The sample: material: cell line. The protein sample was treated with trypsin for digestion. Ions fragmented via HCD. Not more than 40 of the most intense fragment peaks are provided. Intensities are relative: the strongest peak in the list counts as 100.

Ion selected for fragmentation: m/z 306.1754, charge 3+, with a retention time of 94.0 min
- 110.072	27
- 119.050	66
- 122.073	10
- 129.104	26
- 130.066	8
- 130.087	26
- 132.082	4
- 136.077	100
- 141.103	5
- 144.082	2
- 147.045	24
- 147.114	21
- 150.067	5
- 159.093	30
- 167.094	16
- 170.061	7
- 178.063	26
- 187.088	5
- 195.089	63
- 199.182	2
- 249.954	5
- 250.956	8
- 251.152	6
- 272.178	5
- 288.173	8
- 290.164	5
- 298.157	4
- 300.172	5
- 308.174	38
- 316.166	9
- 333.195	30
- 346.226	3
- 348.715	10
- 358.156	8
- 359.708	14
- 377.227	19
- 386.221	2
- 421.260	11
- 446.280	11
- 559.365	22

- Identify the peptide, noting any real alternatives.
  YGHLLWK
Reliability: confident

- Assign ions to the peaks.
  {"110.072": "H immonium", "129.104": "y1-18", "130.087": "y1-17", "136.077": "Y immonium", "147.114": "y1", "159.093": "W immonium", "167.094": "internal GH-28", "195.089": "internal GH", "251.152": "internal HL", "300.172": "prec-18^3", "308.174": "internal GHL", "316.166": "y2-17", "333.195": "y2", "348.715": "y5^2", "358.156": "b3", "377.227": "y6^2", "421.260": "internal GHLL", "446.280": "y3", "559.365": "y4"}

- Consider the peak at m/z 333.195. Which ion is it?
  At m/z 333.195 the ion is y2, which denotes the last 2 residues (WK), charge 1+.